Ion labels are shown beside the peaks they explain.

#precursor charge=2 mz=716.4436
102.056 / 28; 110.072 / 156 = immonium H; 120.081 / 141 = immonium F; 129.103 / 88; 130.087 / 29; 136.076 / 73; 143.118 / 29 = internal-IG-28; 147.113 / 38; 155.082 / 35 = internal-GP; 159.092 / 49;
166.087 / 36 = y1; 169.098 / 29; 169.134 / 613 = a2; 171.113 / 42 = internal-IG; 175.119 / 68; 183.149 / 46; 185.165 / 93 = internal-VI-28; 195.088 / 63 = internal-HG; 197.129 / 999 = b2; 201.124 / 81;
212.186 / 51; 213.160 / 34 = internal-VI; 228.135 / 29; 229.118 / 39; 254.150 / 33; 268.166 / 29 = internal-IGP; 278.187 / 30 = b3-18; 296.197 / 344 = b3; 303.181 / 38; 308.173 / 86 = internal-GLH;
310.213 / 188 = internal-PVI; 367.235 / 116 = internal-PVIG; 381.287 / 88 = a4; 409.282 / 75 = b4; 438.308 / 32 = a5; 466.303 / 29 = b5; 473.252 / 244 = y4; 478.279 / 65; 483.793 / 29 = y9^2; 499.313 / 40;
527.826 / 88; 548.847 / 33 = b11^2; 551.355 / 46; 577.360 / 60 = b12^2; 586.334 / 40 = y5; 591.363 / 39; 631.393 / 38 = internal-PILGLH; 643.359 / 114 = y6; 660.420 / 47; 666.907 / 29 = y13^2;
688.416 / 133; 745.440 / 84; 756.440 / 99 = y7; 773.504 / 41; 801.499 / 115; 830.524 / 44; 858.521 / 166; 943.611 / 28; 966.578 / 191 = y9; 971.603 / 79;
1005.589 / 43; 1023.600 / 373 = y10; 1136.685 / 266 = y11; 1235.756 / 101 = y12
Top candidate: VPVIGPILGLHGLF, 0.99
Molecular formula: C71H114N16O15 | Calculated mass: 1430.8650 Da | Precursor mass error: +5.4 ppm | Explained intensity: 73% | Bond coverage: 12 of 13 | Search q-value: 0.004 | Residues the ladder does not order: P6-I7

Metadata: Protease used: trypsin. Spectra were acquired by HCD fragmentation; the instrument was Q Exactive HF.